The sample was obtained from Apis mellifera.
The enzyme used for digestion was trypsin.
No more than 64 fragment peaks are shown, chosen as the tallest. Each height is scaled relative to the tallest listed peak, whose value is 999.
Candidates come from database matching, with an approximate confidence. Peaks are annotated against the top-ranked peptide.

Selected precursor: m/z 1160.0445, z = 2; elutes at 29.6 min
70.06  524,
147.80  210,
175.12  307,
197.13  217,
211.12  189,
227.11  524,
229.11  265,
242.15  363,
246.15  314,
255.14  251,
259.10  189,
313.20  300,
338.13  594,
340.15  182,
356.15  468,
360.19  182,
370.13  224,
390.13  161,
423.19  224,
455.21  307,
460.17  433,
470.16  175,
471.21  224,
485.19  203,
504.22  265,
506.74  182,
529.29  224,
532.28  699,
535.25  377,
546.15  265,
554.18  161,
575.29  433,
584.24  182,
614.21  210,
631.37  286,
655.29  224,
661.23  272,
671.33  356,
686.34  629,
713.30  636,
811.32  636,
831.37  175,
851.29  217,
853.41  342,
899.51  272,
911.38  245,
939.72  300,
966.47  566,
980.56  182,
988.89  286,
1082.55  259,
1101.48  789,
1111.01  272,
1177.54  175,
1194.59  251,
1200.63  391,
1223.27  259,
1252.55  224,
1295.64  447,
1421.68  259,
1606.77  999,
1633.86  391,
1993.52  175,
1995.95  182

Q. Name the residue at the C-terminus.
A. Residue: arginine (R).

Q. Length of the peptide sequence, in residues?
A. 20 residues in total.

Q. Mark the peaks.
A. 70.06 -> imm P; 175.12 -> y1; 197.13 -> b2; 246.15 -> y2; 338.13 -> PEE-H2O internal; 356.15 -> PEE internal; 455.21 -> b4; 485.19 -> PEEE internal; 504.22 -> y4; 575.29 -> y5; 584.24 -> b5; 713.30 -> b6; 911.38 -> b8; 966.47 -> y8; 1101.48 -> y19-H2O++; 1177.54 -> y10-NH3; 1194.59 -> y10; 1295.64 -> y11; 1606.77 -> y14

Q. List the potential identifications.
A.
1) VPEEEEPTLTDILYDAEEAR: 99%

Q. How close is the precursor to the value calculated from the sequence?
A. The theoretical m/z is 1160.0474, which gives an error of -2.5 ppm.

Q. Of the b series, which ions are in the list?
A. b2, b4, b5, b6 and b8.

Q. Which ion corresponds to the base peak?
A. The ion at m/z 1606.77 is y14, corresponding to the last 14 residues (PTLTDILYDAEEAR), charge 1+.

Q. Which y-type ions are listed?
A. y1, y2, y4, y5, y8, y10, y11 and y14.